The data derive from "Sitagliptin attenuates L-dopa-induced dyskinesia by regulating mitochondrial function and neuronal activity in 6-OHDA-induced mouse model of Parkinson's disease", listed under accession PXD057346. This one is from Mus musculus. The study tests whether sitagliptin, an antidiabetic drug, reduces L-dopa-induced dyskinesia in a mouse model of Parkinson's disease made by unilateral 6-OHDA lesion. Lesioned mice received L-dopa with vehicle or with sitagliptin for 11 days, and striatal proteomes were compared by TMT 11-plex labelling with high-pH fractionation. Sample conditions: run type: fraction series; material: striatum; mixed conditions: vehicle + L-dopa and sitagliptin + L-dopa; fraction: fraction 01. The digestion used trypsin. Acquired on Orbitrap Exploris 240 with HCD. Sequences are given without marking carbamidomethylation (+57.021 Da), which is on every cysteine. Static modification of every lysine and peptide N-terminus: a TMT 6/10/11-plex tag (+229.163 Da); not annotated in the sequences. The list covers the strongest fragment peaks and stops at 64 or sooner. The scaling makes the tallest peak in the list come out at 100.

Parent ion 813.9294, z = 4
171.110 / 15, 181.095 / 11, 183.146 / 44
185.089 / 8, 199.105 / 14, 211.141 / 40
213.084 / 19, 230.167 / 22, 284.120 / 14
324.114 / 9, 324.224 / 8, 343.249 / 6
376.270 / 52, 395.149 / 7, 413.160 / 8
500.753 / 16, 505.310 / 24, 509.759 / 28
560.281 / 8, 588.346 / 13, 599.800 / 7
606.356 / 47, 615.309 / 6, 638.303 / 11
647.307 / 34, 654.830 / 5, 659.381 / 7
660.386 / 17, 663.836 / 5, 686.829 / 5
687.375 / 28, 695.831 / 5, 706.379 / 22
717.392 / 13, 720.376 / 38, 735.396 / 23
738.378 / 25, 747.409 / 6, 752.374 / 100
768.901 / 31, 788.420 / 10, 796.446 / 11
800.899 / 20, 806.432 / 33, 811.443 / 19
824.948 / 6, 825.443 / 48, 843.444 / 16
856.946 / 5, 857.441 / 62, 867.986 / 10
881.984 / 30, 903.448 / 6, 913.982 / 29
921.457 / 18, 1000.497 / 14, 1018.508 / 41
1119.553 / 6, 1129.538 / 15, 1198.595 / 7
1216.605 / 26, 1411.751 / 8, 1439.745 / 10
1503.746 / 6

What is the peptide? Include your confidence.
LTQDSRM[+15.9949]ESPIPILPLPTPDAETEK (very strong)

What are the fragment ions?
m/z 171.110: PT-CO internal
m/z 181.095: PT-H2O internal
m/z 183.146: PI-CO internal
m/z 185.089: SP internal
m/z 199.105: PT internal
m/z 211.141: PI internal
m/z 213.084: PD internal
m/z 230.167: tag ion
m/z 284.120: PDA internal
m/z 324.224: IPI internal
m/z 343.249: b1+
m/z 376.270: y1+
m/z 413.160: PDAE internal
m/z 500.753: y7-H2O++
m/z 505.310: y2+
m/z 509.759: y7++
m/z 560.281: y8++
m/z 588.346: y3-H2O+
m/z 599.800: y9-H2O++
m/z 606.356: y3+
m/z 638.303: b9-H2O++
m/z 647.307: b9++
m/z 659.381: a4+
m/z 686.829: b10-H2O++
m/z 687.375: b4+
m/z 695.831: b10++
m/z 717.392: y4-H2O+
m/z 735.396: y4+
m/z 752.374: b11++
m/z 788.420: y5-H2O+
m/z 800.899: b12++
m/z 806.432: y5+
m/z 857.441: b13++
m/z 903.448: y6-H2O+
m/z 913.982: b14++
m/z 921.457: y6+
m/z 1000.497: y7-H2O+
m/z 1018.508: y7+
m/z 1119.553: y8+
m/z 1198.595: y9-H2O+
m/z 1216.605: y9+
m/z 1439.745: b11-CH4SO+
m/z 1503.746: b11+

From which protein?
Septin-5 (Septin5, Q9Z2Q6), residues 319 to 343; it is shared, with other genes numbering 1.

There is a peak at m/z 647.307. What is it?
Identity of m/z 647.307: b9++ - the first 9 residues (LTQDSRMES), charge 2+.